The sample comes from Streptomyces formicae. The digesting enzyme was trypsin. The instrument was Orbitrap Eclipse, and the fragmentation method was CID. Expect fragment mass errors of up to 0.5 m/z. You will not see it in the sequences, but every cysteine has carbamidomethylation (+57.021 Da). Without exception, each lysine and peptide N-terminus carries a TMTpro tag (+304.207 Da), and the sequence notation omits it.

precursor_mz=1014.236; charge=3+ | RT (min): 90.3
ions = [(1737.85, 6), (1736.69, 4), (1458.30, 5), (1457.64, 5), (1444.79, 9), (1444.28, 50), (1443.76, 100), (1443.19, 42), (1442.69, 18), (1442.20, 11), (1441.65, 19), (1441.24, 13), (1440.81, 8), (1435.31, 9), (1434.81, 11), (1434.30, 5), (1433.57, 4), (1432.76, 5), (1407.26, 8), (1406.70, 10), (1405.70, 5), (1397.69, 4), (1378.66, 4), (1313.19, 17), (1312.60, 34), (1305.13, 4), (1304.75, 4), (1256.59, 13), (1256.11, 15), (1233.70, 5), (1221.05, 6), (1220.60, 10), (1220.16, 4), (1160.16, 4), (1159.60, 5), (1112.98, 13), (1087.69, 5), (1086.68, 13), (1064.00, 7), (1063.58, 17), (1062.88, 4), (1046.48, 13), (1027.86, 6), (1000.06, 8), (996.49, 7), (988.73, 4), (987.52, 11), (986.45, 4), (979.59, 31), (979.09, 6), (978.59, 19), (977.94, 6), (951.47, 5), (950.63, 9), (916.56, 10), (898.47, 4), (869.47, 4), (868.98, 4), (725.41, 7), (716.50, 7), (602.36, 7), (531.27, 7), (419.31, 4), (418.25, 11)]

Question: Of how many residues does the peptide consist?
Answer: The peptide has 24 residues.

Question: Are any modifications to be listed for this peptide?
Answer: No reportable modification.

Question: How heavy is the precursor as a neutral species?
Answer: The neutral mass is 3039.686 Da, from (m/z − 1.00728) × 3.

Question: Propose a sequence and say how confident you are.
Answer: LLANTVAVFAGTEASNARPETATK
Probability: 0.99

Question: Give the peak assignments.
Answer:
y_6	950.63
y_10	1378.66
y_11^2	725.41
y_14	1736.69
y_14^2	868.98
y_16^2	977.94
y_17^2	1027.86
y_19^2	1112.98
y_21^2	1220.60
y_22^2	1256.11
y_23^2	1312.60
b_1	418.25
b_2	531.27
b_3	602.36
b_4	716.50
b_6	916.56
b_7	987.52
b_8	1086.68
b_9	1233.70
b_10	1304.75
b_18^2	1046.48
y_11-NH3	1432.76
b_6-H2O	898.47
b_1 13C	419.31
y_6 13C	951.47
b_8 13C	1087.69
y_11-NH3 13C	1433.57